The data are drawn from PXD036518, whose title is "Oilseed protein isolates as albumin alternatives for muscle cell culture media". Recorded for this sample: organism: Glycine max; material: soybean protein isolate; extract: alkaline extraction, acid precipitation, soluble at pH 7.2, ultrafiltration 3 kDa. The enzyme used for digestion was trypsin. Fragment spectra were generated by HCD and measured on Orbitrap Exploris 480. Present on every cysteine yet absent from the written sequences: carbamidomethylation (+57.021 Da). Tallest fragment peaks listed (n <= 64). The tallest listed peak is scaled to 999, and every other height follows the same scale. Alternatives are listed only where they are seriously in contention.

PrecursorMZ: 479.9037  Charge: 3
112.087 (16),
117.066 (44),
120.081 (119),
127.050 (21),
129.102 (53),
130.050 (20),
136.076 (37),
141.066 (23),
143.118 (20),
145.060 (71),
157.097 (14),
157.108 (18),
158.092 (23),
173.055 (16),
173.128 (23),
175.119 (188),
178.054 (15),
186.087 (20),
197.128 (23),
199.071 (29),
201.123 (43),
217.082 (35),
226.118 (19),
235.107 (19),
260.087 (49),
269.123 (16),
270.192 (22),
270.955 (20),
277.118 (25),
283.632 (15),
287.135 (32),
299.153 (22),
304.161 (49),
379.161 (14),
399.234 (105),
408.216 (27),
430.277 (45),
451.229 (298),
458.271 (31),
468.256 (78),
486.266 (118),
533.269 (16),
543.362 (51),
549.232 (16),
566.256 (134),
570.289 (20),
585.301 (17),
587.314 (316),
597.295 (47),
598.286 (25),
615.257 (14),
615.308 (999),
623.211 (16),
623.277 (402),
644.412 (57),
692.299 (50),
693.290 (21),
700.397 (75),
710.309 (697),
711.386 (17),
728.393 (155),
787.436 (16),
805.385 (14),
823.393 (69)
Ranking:
#1 RLESEISGDFER (80%)
#2 RLESELSGDFER (20%)
Leucine and isoleucine cannot be told apart here.
Fragment assignments (best match):
175.12: y1
304.16: y2
451.23: y3
226.12: y3^2+
566.26: y4
283.63: y4^2+
623.28: y5
710.31: y6
823.39: y7
270.19: b2
399.23: b3
486.27: b4
615.31: b5
728.39: b6
408.22: b7^2+
157.11: y1-H2O
158.09: y1-NH3
287.14: y2-NH3
549.23: y4-NH3
692.30: y6-H2O
805.39: y7-H2O
468.26: b4-H2O
597.30: b5-H2O
598.29: b5-NH3
299.15: b5-H2O^2+
458.27: a4
587.31: a5
700.40: a6
117.07: internal SG-CO
127.05: internal SG-H2O
145.06: internal SG
173.06: internal GD
173.13: internal IS-CO
199.07: internal ES-H2O
201.12: internal IS
217.08: internal ES
260.09: internal SGD
277.12: internal FE
112.09: imm. R-NH3
120.08: imm. F